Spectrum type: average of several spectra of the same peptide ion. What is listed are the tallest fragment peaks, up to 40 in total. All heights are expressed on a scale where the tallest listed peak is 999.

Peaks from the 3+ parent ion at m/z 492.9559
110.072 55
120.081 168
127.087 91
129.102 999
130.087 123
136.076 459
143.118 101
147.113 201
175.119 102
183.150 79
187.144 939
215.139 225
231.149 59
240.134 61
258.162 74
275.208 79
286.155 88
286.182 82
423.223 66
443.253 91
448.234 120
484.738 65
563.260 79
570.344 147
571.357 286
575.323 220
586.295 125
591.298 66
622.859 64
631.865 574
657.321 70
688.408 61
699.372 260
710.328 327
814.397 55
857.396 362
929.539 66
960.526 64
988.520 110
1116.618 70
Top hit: TLLTQFRDQVKK (confidence 90%)
Calculated mass: 1475.8460 Da; Matched intensity: 50%; Residues whose order the peaks leave open: T4-V10
Peak annotations:
147.113 y1
275.208 y2
575.323 y9^2+
631.865 y10^2+
688.408 y11^2+
215.139 b2
129.102 y1-H2O
130.087 y1-NH3
622.859 y10-H2O^2+
187.144 a2
120.081 Imm-F

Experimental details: The origin of the sample is Escherichia coli. Tandem mass spectra were obtained by HCD.